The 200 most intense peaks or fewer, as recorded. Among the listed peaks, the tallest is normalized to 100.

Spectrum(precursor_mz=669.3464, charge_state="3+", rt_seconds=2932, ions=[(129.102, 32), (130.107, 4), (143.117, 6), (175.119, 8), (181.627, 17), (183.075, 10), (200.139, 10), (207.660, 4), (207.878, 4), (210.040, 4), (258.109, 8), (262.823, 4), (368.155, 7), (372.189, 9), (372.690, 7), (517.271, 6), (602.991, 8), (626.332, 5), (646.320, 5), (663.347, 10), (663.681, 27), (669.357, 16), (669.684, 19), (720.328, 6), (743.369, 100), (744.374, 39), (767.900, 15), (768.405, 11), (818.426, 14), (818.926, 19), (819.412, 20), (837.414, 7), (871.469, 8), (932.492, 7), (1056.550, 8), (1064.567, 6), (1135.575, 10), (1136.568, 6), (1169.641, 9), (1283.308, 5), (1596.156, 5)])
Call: EAGITHEVLNAKPENVER
Certainty: 0.99
Not ruled out: none
Modifications: none
Calculated mass: 2005.0229 Da
Explained intensity: 73%
Backbone bonds with an ion: 10 of 17
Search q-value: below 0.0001
Observed mass: 2005.017 Da
Order not fixed by the main ion series: E1-G3, H6-V8, N10-A11, N15-E17
Matched peaks: y1 at 175.119; b2-H2O at 183.075; int. AK at 200.139; b3 at 258.109; int. THE at 368.155; y6++ at 372.189; y6++ 13C at 372.690; y4 at 517.271; y11-NH3++ at 626.332; y5 at 646.320; prec-H2O+++ at 663.347; prec-NH3+++ at 663.681; b7-H2O at 720.328; y6 at 743.369; y6 13C at 744.374; y13++ at 767.900; y13++ 13C at 768.405; y14++ at 818.426; y14++ 13C at 818.926; b8-H2O at 819.412; b8 at 837.414; y7 at 871.469; b9-H2O at 932.492; y9 at 1056.550; b11 at 1135.575; y10 at 1169.641

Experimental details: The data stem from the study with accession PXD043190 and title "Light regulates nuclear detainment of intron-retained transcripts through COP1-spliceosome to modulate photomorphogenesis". The sample under study is from Arabidopsis thaliana. The protease used was trypsin. Measured on Orbitrap Fusion (HCD).